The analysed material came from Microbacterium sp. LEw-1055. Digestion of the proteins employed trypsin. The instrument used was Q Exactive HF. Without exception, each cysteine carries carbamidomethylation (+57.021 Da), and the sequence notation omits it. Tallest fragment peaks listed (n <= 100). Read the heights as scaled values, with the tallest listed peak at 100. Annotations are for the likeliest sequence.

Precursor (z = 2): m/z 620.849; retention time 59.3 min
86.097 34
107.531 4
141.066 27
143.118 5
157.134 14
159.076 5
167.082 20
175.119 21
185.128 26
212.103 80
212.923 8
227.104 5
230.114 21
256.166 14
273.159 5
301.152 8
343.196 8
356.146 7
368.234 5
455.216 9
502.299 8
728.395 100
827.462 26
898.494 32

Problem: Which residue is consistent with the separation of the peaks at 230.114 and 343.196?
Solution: gap=113.082; residue=leucine or isoleucine (L/I); residue mass=113.084

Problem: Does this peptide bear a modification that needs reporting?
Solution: No, none.

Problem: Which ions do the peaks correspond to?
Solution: y1 +R at 175.12, y4 +EVV at 502.30, y6 +PE at 728.40, y7 +V at 827.46, y8 +A at 898.49, b2 +GT at 159.08, b3 +A at 230.11, b4 +L at 343.20, b2-H2O at 141.07, b3-H2O at 212.10, internal AL-CO at 157.13, internal AL at 185.13, internal PE at 227.10, internal ALA at 256.17, internal PEE at 356.15, internal VPEE at 455.22, immonium L/I at 86.10

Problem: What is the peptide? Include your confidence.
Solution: GTALAVPEEVVR
Confidence in the match: confident

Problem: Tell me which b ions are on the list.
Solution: b2, b3 and b4.

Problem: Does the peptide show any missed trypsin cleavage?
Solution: No, none.

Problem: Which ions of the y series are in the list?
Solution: y1, y4, y6, y7 and y8.